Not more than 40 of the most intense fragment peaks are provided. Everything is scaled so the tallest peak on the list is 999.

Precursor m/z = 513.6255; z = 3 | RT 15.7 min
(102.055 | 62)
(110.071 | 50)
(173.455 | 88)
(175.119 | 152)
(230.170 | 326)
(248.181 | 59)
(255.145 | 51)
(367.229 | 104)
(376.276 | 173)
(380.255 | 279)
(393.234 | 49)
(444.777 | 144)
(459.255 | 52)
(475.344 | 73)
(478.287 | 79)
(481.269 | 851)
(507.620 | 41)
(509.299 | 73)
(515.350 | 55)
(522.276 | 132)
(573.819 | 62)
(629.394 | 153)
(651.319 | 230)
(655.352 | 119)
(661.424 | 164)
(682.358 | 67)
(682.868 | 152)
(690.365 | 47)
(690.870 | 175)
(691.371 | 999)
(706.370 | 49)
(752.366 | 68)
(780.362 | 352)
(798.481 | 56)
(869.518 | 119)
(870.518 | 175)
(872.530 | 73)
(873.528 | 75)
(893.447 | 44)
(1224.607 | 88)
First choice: [+229.1629]-YEEEINK[+229.1629]R
How sure: 99%
Close rivals: none
Mods: a TMT 6/10/11-plex tag on the N-terminus and a TMT 6/10/11-plex tag on K7
Precursor mass error: +2.6 ppm
Cleavages seen: 6 of 7
Measured neutral mass: 1537.855 Da
Order not shown by the fragments: N6-K7
Fragment matches: b4+ 780.362 | intact tag 230.170 | y4++ 380.255 | b3+ 651.319 | y3-NH3+ 629.394 | y1+ 175.119 | y5++ 444.777 | b2+ 522.276 | y6++ 509.299 | a4+ 752.366 | y7++ 573.819 | Imm-E 102.055 | y2-NH3+ 515.350 | b1+ 393.234 | b5+ 893.447 | precursor-H2O+++ 507.620

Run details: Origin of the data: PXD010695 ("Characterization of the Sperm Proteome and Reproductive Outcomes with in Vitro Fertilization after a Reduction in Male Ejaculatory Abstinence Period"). Organism: Homo sapiens. Digest: trypsin. Run on Orbitrap Fusion, fragmented with HCD.